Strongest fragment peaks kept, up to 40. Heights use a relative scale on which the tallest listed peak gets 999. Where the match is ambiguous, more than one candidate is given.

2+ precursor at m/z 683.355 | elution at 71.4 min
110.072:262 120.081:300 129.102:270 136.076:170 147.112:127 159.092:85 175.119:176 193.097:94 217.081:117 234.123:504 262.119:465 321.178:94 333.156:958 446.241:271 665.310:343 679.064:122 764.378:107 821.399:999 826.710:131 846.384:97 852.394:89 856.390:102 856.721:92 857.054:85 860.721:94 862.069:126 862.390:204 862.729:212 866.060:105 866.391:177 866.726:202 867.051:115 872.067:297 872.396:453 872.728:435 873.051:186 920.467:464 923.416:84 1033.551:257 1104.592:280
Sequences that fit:
* [Carbamidomethyl]-GFALVGVGSEASSK [65%]
Labelled peaks: 821.399 (y9), 333.156 (b3), 234.123 (a2), 262.119 (b2), 920.467 (y10), 665.310 (y7), 120.081 (imm(F)), 1104.592 (y12), 446.241 (b4), 129.102 (y1-H2O), 1033.551 (y11), 147.112 (y1), 217.081 (int. SE), 764.378 (y8), 321.178 (y3)

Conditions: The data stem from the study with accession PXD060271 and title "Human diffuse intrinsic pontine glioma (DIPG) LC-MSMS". Taxonomy: Homo sapiens. Digestion protease: trypsin. The instrument in this experiment was Q Exactive HF; ions were fragmented by HCD.